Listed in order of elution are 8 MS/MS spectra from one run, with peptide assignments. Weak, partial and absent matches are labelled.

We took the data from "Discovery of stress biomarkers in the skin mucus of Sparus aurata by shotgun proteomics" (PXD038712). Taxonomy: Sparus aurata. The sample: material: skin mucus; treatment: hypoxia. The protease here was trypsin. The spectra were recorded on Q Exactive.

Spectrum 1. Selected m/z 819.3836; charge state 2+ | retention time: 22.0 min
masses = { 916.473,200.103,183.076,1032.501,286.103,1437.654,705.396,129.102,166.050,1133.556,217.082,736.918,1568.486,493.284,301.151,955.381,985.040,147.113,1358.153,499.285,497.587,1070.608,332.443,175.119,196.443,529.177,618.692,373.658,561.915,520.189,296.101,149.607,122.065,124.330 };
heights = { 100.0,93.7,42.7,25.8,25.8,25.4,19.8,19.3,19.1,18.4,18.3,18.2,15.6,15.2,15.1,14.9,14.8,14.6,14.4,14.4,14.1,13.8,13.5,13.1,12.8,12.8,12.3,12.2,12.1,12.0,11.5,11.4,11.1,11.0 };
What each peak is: none
Top candidate: none found
Observed mass: 1636.753 Da

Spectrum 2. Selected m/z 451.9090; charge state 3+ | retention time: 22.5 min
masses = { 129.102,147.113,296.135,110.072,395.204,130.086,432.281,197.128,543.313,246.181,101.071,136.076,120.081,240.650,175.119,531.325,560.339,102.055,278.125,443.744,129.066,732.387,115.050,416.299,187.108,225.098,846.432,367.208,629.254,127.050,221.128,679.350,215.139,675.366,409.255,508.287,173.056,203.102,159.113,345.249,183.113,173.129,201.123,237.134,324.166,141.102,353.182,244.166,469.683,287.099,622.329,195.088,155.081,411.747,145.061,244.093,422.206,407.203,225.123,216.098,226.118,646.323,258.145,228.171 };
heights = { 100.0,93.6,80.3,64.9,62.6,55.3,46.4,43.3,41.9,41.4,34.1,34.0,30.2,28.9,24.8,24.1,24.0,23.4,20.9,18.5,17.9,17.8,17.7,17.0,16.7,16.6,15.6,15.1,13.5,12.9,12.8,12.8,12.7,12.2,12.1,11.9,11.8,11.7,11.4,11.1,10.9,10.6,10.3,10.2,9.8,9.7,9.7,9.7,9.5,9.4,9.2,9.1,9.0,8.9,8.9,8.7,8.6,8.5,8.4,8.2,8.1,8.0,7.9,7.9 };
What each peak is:
129.102  y1-H2O
147.113  y1
296.135  b3
110.072  imm. H
395.204  b4
130.086  y1-NH3
432.281  y4
543.313  y5-NH3
246.181  y2
101.071  imm. Q
560.339  y5
278.125  b3-H2O
732.387  y7
115.050  int(GG)
187.108  int(SV)
225.098  int(SH)
846.432  y9
367.208  a4
679.350  b8
675.366  y6
508.287  b5
173.056  int(GD)
159.113  int(SV-CO)
345.249  y3
173.129  y3 2+
237.134  int(HV)
324.166  int(SHV)
287.099  int(GGGD)
622.329  b7
145.061  int(GD-CO)
244.093  int(DQ)
216.098  int(QS)
228.171  y2-H2O
Top candidate: ASHVIGGGDQSVVK
Estimated confidence: high, 90%
Cleavages seen: 10 of 13
Observed mass: 1352.705 Da
Residues whose order the peaks leave open: A1-H3

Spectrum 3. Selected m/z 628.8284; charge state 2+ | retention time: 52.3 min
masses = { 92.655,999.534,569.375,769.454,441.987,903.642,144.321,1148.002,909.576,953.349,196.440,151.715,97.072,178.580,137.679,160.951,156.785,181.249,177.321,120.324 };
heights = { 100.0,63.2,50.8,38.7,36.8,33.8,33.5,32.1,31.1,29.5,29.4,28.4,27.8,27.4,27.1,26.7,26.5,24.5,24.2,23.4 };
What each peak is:
999.534  y9
569.375  y5
Top candidate: EQDVESPAIIR
Estimated confidence: low, 55%
Observed mass: 1255.642 Da

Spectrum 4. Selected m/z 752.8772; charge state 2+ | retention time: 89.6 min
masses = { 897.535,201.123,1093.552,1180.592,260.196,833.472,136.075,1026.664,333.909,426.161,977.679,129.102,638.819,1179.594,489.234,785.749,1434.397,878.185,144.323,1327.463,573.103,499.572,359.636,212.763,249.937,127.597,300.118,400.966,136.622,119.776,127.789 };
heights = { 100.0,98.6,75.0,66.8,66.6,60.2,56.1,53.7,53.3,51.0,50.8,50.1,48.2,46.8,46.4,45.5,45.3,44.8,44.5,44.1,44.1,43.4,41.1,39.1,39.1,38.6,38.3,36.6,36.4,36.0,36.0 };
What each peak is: none
Top candidate: unassigned
Observed mass: 1503.740 Da

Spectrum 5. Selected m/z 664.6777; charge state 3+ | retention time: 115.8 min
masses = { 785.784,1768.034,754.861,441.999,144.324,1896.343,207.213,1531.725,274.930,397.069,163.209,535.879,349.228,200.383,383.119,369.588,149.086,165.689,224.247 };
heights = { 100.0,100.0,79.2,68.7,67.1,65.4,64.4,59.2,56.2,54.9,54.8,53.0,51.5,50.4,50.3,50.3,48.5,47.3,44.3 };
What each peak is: none
Top candidate: no reliable match
Observed mass: 1991.011 Da

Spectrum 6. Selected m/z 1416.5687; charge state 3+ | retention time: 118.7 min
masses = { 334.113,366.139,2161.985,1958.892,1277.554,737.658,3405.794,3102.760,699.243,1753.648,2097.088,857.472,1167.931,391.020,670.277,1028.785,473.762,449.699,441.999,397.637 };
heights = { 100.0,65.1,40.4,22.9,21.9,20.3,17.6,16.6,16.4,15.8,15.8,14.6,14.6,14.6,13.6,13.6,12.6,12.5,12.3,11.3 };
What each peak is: none
Top candidate: no confident match
Observed mass: 4246.684 Da

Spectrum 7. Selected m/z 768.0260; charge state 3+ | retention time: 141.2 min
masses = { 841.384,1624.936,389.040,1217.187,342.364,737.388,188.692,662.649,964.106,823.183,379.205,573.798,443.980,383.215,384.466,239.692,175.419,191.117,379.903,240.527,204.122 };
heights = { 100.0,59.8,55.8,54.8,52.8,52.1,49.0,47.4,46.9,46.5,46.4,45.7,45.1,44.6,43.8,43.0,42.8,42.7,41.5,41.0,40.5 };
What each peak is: none
Top candidate: unassigned
Observed mass: 2301.056 Da

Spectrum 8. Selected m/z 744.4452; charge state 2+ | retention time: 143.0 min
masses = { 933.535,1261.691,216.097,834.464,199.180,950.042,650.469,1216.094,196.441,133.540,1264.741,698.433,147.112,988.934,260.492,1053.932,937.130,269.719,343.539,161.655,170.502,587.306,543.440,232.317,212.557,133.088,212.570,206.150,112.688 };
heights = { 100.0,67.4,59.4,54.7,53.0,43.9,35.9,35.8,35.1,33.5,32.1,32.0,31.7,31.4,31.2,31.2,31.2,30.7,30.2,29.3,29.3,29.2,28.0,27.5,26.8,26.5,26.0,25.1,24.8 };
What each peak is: none
Top candidate: no confident match
Observed mass: 1486.876 Da